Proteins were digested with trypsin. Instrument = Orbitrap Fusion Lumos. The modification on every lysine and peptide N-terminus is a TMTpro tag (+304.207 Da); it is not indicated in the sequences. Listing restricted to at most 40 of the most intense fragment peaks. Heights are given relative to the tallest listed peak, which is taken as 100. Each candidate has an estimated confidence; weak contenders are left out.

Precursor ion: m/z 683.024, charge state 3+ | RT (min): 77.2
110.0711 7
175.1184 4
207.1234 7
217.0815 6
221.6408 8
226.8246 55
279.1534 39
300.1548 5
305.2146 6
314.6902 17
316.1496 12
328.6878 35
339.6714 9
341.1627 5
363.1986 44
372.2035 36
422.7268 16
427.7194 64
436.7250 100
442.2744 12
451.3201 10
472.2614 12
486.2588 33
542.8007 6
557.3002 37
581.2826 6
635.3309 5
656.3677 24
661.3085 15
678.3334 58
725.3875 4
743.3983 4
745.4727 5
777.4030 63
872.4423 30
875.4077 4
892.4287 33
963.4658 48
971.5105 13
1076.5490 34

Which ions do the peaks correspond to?
175.1184 (y(1) +R); 581.2826 (y(4) +WGY); 678.3334 (y(5) +P); 339.6714 (y(5)++); 777.4030 (y(6) +V); 892.4287 (y(7) +D); 963.4658 (y(8) +A); 1076.5490 (y(9) +I); 442.2744 (b(1) +H); 221.6408 (b(1)++); 557.3002 (b(2) +D); 279.1534 (b(2)++); 656.3677 (b(3) +V); 328.6878 (b(3)++); 743.3983 (b(4) +S); 372.2035 (b(4)++); 872.4423 (b(5) +E); 436.7250 (b(5)++); 971.5105 (b(6) +V); 486.2588 (b(6)++); 542.8007 (b(7)++ +I); 661.3085 (y(5)-NH3); 875.4077 (y(7)-NH3); 725.3875 (b(4)-H2O); 363.1986 (b(4)-H2O++); 427.7194 (b(5)-H2O++); 217.0815 (int. SE); 300.1548 (int. IAD); 316.1496 (int. VSE); 341.1627 (int. PWG); 110.0711 (immonium H); 305.2146 (whole tag)

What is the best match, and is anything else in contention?
HDVSEVIADVPWGYR (0.99)

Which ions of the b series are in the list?
b1, b2, b3, b4, b5, b6 and b7.